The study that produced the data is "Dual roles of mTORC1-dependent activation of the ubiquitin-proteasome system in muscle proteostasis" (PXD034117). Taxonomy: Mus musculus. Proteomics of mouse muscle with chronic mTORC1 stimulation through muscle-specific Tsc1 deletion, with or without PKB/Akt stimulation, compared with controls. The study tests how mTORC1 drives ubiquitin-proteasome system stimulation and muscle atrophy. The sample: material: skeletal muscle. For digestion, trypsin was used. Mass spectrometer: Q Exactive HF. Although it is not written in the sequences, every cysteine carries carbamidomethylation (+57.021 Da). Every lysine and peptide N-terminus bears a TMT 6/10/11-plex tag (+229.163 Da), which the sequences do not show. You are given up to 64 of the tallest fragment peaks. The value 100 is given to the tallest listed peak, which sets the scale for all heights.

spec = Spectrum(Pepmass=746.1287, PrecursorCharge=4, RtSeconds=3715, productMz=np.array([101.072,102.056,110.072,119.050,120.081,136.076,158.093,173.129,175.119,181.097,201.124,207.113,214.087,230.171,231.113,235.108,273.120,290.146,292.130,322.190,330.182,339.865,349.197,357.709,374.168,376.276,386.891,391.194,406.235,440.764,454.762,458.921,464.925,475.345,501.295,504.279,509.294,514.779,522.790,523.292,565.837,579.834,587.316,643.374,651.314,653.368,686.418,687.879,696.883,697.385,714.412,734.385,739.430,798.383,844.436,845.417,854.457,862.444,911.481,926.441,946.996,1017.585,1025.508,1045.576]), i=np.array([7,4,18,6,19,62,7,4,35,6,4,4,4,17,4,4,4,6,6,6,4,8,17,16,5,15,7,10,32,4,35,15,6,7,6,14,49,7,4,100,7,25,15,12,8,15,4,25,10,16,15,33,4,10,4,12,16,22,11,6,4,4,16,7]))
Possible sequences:
* RQEAPPHIFSISDNAYQFM[Oxidation]LTDR [0.99]
Modifications: oxidation on M19
Elemental formula: C129[13C]4H202N35[15N]O40S
Intensity explained: 82%
Residues the ladder does not order: R1-E3, I11-D13
Assigned peaks:
y1: 175.119
y2: 290.146
y3: 391.194
y4: 504.279
y5: 651.314
y6: 798.383
y7: 926.441
b3: 643.374
b3²⁺: 322.190
b4: 714.412
b4²⁺: 357.709
b5²⁺: 406.235
b6²⁺: 454.762
b7: 1045.576
b7²⁺: 523.292
b7³⁺: 349.197
b8²⁺: 579.834
b8³⁺: 386.891
b9²⁺: 653.368
b10²⁺: 696.883
b10³⁺: 464.925
b13²⁺: 854.457
b14²⁺: 911.481
b15²⁺: 946.996
y1-NH3: 158.093
y2-NH3: 273.120
y3-NH3: 374.168
y5-CH4SO: 587.316
y6-CH4SO: 734.385
y7-CH4SO: 862.444
y8-CH4SO: 1025.508
b4-NH3: 697.385
b7-NH3²⁺: 514.779
b10-H2O²⁺: 687.879
a4: 686.418
a7: 1017.585
int(SI-CO): 173.129
int(SI): 201.124
int(FS-CO): 207.113
int(FS): 235.108
int(YQ): 292.130
imm Q: 101.072
imm E: 102.056
imm H: 110.072
imm F: 120.081
imm Y: 136.076
cleaved tag: 230.171